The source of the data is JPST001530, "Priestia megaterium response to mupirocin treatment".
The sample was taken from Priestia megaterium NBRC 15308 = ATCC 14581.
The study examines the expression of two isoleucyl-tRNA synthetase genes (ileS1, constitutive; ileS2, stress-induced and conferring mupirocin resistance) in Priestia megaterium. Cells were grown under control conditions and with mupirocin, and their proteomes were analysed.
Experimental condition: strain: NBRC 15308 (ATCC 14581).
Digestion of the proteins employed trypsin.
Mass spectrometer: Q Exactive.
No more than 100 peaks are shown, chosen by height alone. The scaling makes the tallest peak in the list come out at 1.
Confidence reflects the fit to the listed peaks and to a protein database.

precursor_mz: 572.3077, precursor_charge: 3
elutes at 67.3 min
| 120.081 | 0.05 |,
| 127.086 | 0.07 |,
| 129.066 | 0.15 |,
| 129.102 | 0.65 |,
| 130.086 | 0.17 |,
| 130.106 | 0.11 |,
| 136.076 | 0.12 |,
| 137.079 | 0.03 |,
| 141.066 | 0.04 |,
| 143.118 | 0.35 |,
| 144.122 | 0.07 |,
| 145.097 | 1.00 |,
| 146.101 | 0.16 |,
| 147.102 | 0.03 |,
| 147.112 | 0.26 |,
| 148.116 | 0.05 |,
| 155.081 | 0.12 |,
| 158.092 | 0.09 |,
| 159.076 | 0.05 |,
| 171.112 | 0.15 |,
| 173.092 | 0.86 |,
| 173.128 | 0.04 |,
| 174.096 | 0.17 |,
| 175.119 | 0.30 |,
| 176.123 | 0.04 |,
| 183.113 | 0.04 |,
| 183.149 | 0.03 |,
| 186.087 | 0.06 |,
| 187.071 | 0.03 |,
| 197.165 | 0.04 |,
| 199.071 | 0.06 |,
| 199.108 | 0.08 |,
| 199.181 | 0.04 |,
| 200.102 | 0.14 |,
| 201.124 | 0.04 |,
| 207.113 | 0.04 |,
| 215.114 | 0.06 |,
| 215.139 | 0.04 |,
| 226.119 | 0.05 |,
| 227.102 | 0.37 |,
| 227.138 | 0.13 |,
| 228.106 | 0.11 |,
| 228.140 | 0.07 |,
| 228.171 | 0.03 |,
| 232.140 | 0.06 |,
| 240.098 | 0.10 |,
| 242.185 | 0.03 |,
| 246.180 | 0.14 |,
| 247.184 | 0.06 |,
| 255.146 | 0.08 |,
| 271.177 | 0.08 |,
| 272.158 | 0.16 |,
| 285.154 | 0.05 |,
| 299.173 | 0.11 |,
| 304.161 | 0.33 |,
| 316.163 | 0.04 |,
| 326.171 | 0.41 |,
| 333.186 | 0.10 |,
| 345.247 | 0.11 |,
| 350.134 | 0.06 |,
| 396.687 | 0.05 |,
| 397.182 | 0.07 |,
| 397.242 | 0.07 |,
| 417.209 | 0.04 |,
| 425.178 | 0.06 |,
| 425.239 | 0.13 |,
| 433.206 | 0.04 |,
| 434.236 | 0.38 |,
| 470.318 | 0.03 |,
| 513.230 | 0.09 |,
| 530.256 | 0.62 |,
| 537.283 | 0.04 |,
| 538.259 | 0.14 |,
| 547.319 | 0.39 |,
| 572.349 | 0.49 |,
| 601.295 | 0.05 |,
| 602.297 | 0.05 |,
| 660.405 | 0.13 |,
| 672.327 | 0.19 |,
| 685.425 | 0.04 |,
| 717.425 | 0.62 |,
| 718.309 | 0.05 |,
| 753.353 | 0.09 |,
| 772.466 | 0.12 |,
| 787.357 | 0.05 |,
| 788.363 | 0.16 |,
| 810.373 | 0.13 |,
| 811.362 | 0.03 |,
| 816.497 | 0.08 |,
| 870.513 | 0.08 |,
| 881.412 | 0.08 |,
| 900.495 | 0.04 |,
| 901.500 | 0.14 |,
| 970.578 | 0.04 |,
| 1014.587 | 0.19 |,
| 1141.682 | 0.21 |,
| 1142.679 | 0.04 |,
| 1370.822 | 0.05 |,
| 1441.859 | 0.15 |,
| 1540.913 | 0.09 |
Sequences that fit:
* QQANIDTGAVGLITTGR [confident]
Chemical formula: C71H123N23O26
Precursor error: +0.2 ppm
Bond coverage: 8 of 16
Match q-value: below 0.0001
Observed mass: 1713.901 Da
Order not shown by the fragments: Q1-A9
Peaks accounted for:
y1-NH3: 158.092
y1: 175.119
y1 isotope: 176.123
y2-NH3: 215.114
y2: 232.140
b2-NH3: 240.098
int GAVG: 285.154
int ANI: 299.173
y3-NH3: 316.163
y3: 333.186
y4-NH3: 417.209
b4-NH3: 425.178
y4: 434.236
b5-H2O: 537.283
b5-NH3: 538.259
y5: 547.319
y6: 660.405
y7: 717.425
b7-H2O: 753.353
b8-H2O: 810.373
b8-NH3: 811.362
y8: 816.497
y9-NH3: 870.513
b9-H2O: 881.412
Likely co-fragmented peptide: GAAMAYDMIDAAPEER [z=3] - b2 129.066, b3 200.102, y2 304.161, y3 433.206, y4 530.256, y5 601.295, y6 672.327, y7 787.357